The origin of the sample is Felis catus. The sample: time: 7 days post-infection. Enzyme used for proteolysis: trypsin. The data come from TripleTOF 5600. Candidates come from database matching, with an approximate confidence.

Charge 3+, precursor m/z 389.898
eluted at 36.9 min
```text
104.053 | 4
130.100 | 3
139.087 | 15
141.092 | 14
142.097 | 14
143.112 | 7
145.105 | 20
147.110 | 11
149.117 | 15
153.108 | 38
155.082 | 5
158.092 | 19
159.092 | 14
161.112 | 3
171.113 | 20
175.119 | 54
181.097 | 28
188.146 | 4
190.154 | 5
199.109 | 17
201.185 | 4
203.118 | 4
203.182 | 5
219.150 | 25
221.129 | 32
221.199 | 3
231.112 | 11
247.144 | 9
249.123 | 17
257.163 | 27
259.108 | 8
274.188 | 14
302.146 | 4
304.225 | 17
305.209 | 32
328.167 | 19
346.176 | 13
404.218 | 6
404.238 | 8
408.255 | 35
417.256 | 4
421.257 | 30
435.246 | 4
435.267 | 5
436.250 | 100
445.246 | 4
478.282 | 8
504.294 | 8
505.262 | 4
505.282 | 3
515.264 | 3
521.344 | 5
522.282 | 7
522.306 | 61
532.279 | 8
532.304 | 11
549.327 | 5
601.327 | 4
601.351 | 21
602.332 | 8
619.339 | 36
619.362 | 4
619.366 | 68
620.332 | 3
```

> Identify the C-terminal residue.
R, arginine.

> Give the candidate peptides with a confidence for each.
(itraq8)-MLPTFVR
P(correct): 0.99
Other possibilities: none found

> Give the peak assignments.
mz,ion
175.119,y1+ +R
274.188,y2+ +V
421.257,y3+ +F
522.306,y4+ +T
619.362,y5+ +P
436.250,b1+ +(itraq8)-M
158.092,y1-NH3+
257.163,y2-NH3+
504.294,y4-H2O+
505.282,y4-NH3+
601.351,y5-H2O+
602.332,y5-NH3+
408.255,a1+
521.344,a2+
328.167,internal-PTF-H2O
346.176,internal-PTF
445.246,internal-PTFV
104.053,imm(M)

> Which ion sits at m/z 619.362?
You are looking at y5+ at m/z 619.362, which corresponds to the last 5 residues (PTFVR), charge 1+.

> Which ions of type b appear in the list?
b1.

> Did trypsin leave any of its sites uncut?
There are none.

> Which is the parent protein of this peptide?
hexokinase (HK1, A0ABI7Y7U3), residues 202 to 208; number of other genes with the same peptide: 1.